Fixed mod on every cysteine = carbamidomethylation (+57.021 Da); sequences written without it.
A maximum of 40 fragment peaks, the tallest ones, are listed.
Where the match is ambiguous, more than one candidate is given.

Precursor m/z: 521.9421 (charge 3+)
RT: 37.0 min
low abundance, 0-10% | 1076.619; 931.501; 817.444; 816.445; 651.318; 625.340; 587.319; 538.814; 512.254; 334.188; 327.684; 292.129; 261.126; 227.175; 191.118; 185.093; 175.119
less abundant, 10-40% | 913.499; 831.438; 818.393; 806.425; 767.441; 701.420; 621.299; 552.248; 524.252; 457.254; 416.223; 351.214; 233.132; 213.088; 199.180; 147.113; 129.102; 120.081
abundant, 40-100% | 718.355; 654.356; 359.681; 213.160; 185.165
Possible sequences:
- M[Oxidation]LSGFVPDPESLKK, probability 90%
PTMs: oxidation on M1
Observed mass: 1562.804 Da
Order not fixed by the main ion series: M1-L2, S3-F5, P9-K13
Ions assigned:
* 120.081 = F immonium
* 129.102 = y1-H2O
* 147.113 = y1
* 233.132 = a2
* 261.126 = b2
* 292.129 = internal SGF
* 351.214 = y6++
* 457.254 = y8++
* 524.252 = a5
* 552.248 = b5
* 587.319 = b6-CH4SO
* 651.318 = b6
* 701.420 = y6
* 816.445 = y7
* 913.499 = y8

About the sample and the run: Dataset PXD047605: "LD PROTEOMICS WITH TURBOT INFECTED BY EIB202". Species of origin: Scophthalmus maximus. Enzyme: trypsin. Instrument: Q Exactive HF; fragmentation: HCD.